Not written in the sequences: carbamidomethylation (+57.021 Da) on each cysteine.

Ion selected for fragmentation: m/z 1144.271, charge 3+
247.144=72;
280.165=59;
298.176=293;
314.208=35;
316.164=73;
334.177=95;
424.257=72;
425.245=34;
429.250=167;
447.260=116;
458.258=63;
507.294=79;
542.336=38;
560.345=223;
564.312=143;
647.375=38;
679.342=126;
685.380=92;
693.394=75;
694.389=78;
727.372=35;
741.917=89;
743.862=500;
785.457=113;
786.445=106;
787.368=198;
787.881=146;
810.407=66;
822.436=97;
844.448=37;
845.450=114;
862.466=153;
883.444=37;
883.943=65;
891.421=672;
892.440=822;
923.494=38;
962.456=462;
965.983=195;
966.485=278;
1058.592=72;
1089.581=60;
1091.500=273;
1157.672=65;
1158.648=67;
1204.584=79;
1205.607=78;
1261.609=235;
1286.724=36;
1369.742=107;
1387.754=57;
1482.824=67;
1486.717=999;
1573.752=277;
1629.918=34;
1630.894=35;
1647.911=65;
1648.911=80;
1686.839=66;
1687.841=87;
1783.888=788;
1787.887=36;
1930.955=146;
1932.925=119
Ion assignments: 564.31 -> y_4 | 679.34 -> y_5 +D | 891.42 -> y_7 +PD | 962.46 -> y_8 +A | 1091.50 -> y_9 +E | 1204.58 -> y_10 +L | 1261.61 -> y_11 +G | 1486.72 -> y_13 +PQ | 743.86 -> y_13++ | 1573.75 -> y_14 +S | 1686.84 -> y_15 +L | 1783.89 -> y_16 +P | 892.44 -> y_16++ | 1930.96 -> y_17 +F | 965.98 -> y_17++ | 247.14 -> b_2 +FV | 334.18 -> b_3 +S | 447.26 -> b_4 +L | 560.35 -> b_5 +I | 647.38 -> b_6 +S | 862.47 -> b_8 +SQ | 1058.59 -> b_10 +PV | 1387.75 -> b_13 +VQ[Deamidated]T | 1647.91 -> b_15 +LF | 883.44 -> y_16-H2O++ | 883.94 -> y_16-NH3++ | 316.16 -> b_3-H2O | 429.25 -> b_4-H2O | 542.34 -> b_5-H2O | 844.45 -> b_8-H2O | 845.45 -> b_8-NH3 | 1369.74 -> b_13-H2O | 1482.82 -> b_14-H2O | 280.17 -> internal PLS-H2O | 298.18 -> internal PLS | 314.21 -> internal SLI | 424.26 -> internal QPVV | 966.49 -> y_17++ M+1 | 1648.91 -> b_15 M+1 | 1687.84 -> y_15 M+1
First choice: FVSLISSQPVVQ[Deamidated]TLFPLSPQGLEAPDDEIFR, more likely than not, 65% / FVSLISSQPVVQTLFPLSPQGLEAPDDEIFR isolated at M+1, less likely, 20%
Species: Synechocystis sp.

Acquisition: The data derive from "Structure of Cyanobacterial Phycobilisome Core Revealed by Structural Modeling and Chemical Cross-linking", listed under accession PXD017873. Taxon: Synechocystis sp. PCC 6803 substr. GT-S. The study aims to model the structure of the cyanobacterial phycobilisome core and its coupling to the photosystems. Isolated phycobilisome core preparations were cross-linked with an isotope-coded cross-linker, and the cross-links were identified by mass spectrometry. The cross-link restraints were combined with homology modeling. Conditions of this sample: treatment: BS3 chemical cross-linking. Digested with trypsin. Measured on Q Exactive HF.